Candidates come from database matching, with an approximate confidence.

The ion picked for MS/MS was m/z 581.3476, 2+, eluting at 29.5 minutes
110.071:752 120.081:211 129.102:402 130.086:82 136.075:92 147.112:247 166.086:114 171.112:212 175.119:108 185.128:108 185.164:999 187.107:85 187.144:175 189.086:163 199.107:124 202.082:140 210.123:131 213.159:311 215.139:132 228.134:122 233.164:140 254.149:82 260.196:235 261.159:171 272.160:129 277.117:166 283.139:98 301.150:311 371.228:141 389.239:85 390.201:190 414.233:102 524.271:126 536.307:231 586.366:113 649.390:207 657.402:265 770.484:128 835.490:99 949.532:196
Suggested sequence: VLNSVLFELK, 0.99
PTMs: none
Calculated mass: 1160.6805 Da
Error: +0.1 ppm
Matched intensity: 52%
Bond coverage: 8 of 9
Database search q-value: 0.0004
Species: Equus caballus
Observed mass: 1160.681 Da
Order not shown by the fragments: V1-L2
Annotation: 120.081 is imm. F, 129.102 is y1-H2O, 130.086 is y1-NH3, 147.112 is y1, 185.164 is a2, 213.159 is b2, 260.196 is y2, 283.139 is int. NSV-H2O, 301.150 is int. NSV, 371.228 is y3-H2O, 389.239 is y3, 390.201 is int. LFE, 414.233 is b4, 536.307 is y4, 649.390 is y5, 835.490 is y7, 949.532 is y8

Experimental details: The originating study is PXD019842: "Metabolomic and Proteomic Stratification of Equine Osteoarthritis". Organism: Equus caballus. Sample details: material: synovial fluid; extract: ProteoMiner depleted. Proteins were subjected to digestion with trypsin. The peptides were measured on Q Exactive.